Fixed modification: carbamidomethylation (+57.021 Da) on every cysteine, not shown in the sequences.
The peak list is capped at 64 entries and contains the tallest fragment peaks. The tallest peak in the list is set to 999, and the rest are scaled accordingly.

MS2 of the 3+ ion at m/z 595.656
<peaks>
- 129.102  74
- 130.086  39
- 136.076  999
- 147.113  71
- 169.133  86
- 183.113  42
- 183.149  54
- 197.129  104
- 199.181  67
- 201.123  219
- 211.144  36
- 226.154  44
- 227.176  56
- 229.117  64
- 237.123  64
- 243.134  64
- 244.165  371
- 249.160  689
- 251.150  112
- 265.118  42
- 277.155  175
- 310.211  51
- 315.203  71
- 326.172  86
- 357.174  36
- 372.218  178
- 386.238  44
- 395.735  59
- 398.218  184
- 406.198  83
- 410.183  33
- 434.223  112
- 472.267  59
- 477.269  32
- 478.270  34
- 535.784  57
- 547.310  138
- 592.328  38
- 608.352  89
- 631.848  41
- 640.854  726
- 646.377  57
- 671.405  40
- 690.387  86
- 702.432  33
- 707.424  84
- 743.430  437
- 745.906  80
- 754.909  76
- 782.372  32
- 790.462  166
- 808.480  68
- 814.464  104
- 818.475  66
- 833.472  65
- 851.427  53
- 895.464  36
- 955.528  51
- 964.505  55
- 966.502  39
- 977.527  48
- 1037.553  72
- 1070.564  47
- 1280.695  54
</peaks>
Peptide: YIEVPLDHFTAIAAPK [secure, 99%]
Modified residues: none | Molecular formula: C85H129N19O23 | Theoretical neutral mass: 1783.9509 Da | Bond coverage: 12 of 15 | Source protein: Lysosomal Pro-X carboxypeptidase (PSYICH_LOCUS8405, A0A9P0CZA1) | Protein's organism: Psylliodes chrysocephalus | Order taken from the database: Y1-I2, T10-I12
Matched peaks:
147.113,y1
244.165,y2
315.203,y3
386.238,y4
671.405,y7
818.475,y8
955.528,y9
478.270,y9^2
1070.564,y10
535.784,y10^2
592.328,y11^2
1280.695,y12
640.854,y12^2
690.387,y13^2
754.909,y14^2
277.155,b2
406.198,b3
129.102,y1-H2O
130.086,y1-NH3
226.154,y2-H2O
631.848,y12-H2O^2
745.906,y14-H2O^2
249.160,a2
169.133,int. VP-CO
183.149,int. PL-CO
197.129,int. VP
201.123,int. EV-CO
211.144,int. PL
229.117,int. EV
243.134,int. IE
310.211,int. VPL
326.172,int. EVP
136.076,imm(Y)
Likely co-fragmented peptide: IHFPLVTYAPVISAEK/3 at m/z 595.67, with b2 251.150, b3 398.218, y4 434.223, y5 547.310, b5 608.352, y6 646.377, b6 707.424, y7 743.430, y8 814.464, y9 977.527

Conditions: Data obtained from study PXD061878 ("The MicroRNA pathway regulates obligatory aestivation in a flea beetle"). Sample organism: Psylliodes chrysocephalus. enzyme=trypsin. Fragmentation by HCD; spectra measured on Q Exactive.